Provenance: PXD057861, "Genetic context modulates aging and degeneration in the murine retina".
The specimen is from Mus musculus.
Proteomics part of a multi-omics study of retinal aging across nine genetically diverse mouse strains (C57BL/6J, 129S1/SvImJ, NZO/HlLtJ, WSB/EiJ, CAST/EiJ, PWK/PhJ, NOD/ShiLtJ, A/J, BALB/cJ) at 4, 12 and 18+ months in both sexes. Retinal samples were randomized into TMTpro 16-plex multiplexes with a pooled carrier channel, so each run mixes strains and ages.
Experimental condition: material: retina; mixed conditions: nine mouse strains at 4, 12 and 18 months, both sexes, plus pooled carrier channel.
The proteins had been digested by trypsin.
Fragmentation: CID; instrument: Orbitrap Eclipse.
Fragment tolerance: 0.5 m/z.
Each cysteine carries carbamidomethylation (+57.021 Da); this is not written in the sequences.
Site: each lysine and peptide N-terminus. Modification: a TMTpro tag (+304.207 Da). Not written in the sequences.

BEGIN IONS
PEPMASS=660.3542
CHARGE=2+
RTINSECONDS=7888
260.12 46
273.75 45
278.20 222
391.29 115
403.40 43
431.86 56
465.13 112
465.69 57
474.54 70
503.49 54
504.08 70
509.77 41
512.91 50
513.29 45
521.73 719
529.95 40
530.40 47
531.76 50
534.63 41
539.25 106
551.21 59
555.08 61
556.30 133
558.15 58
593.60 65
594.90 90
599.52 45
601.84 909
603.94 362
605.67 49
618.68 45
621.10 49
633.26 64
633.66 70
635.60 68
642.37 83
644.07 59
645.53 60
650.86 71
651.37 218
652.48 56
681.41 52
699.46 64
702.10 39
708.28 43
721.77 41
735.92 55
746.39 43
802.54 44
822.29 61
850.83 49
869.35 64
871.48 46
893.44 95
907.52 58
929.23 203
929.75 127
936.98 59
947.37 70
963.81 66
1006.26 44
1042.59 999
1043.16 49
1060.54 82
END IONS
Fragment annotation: y2 278.20; y3 391.29; b6 929.75; b7 1042.59; y2-H2O 260.12; p-H2O²⁺ 651.37
Top hit: SYFGGLLCV
Assignment confidence: highly likely
Other candidates: nothing close
PTMs: only the fixed ones
Molecular formula: C55[13C]7H95N11[15N]2O16S
Mass error: +1.7 ppm
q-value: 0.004
Specificity: one end was not made by the enzyme